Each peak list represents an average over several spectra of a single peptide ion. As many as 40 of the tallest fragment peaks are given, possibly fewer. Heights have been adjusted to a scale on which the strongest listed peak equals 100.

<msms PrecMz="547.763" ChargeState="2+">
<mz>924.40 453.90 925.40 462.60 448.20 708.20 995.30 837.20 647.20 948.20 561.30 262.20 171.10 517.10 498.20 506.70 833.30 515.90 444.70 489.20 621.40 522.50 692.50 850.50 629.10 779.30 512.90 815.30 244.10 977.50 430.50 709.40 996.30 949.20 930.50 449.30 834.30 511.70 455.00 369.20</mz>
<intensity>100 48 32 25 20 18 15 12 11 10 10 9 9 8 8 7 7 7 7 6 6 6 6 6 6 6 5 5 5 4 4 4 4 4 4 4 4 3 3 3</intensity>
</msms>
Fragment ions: 262.20 [y2 +DK], 448.20 [y3 +W], 561.30 [y4 +I], 708.20 [y5 +M[Oxidation]], 837.20 [y6 +E], 924.40 [y7 +S], 462.60 [y7²⁺], 995.30 [y8 +A], 498.20 [y8²⁺], 171.10 [b2 +VA], 647.20 [b6], 833.30 [b7 +W], 948.20 [b8 +D], 244.10 [y2-H2O], 453.90 [y7-H2O²⁺], 977.50 [y8-H2O], 369.20 [b4-H2O], 629.10 [b6-H2O], 815.30 [b7-H2O], 930.50 [b8-H2O], 449.30 [y3 iso1], 834.30 [b7 iso1], 925.40 [y7 iso1], 949.20 [b8 iso1], 996.30 [y8 iso1]
Top candidate: VASEM[Oxidation]IWDK
Est. probability: 0.99
Modified residues: oxidation on M5 | Intensity explained: 81% | Stretches of unproven order: none

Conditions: Taxonomy: Schizosaccharomyces pombe. Fragmentation = CID. Fragments were measured at unit resolution, so match them within 0.5 m/z.